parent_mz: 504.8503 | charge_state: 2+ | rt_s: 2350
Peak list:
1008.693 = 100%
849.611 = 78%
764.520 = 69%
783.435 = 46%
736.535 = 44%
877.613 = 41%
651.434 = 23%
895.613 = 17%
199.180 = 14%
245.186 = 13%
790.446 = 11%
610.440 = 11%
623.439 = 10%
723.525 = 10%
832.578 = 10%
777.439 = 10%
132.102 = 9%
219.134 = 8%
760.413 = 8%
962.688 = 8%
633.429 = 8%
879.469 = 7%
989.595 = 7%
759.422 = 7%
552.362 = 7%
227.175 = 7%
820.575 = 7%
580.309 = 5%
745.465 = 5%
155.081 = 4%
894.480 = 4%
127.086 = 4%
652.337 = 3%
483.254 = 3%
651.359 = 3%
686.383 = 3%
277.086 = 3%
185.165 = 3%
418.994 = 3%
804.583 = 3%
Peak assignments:
- 132.10: y1
- 245.19: y2
- 155.08: b2
- 552.36: b5
- 651.43: b6
- 764.52: b7
- 877.61: b8
- 227.18: y2-H2O
- 633.43: b6-H2O
- 127.09: a2
- 623.44: a6
- 1008.69: p
Peptide: GPIRKVLLL, 0.99
Mods: none; Formula: C48H89N13O10; Monoisotopic mass: 1007.6855 Da; Error: +0.5 ppm; Backbone bonds with an ion: 5 of 8; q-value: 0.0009; Source protein: Golgi-associated PDZ and coiled-coil motif-containing protein (GOPC, Q9HD26); Taxon: Homo sapiens; Stretches of unproven order: G1-P2, I3-K5

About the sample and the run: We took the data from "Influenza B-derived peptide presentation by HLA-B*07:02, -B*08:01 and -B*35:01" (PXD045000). The sample under study is from Homo sapiens. Experimental condition: strain: C1R.B*07:02; material: B-lymphoblastoid cells; genotype: transfected with HLA-B*07:02; treatment: uninfected; extract: HLA class I peptides immunopurified with W6/32 antibody; fraction: pool 6. Which protease was used? None; the peptides were measured undigested. Mass spectrometer used: Q Exactive.